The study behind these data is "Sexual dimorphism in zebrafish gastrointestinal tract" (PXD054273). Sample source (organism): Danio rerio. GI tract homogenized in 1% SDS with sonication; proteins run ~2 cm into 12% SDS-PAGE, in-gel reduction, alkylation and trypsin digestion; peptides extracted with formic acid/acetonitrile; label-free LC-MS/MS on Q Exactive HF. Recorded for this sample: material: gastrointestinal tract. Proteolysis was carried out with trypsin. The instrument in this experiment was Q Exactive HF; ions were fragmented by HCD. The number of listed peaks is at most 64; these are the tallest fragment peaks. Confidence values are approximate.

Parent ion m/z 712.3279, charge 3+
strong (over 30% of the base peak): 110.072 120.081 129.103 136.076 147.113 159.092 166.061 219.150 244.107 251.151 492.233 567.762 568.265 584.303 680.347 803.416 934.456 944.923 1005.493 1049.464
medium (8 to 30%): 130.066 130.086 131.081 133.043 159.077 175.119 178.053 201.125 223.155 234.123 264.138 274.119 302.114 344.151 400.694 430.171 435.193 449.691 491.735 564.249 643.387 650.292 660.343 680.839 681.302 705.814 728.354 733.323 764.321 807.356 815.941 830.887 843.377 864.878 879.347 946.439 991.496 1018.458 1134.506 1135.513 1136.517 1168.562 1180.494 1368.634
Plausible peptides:
- VFN(+0.98)NYQEAYAMC(+57.02)SGVRPK: low
- VFNN(+0.98)YQEAYAMC(+57.02)SGVRPK: very low
- VFNNYQ(+0.98)EAYAMC(+57.02)SGVRPK: very low
Source protein: Intelectin-1 isoform X1 (itln1, A0AC58JFF1)
Taxon: Danio rerio
Observed mass: 2133.962 Da
Annotation, taking the likeliest candidate: y1+ (147.113), y6+ (643.387), y7+ (803.416), y8+ (934.456), y9+ (1005.493), y10+ (1168.562), y12+ (1368.634), y16++ (944.923), y17++ (1018.458), y1-H2O+ (129.103), y1-NH3+ (130.086), b7-NH3+ (879.347), a2+ (219.150), F immonium (120.081), C(cam) immonium (133.043), Y immonium (136.076)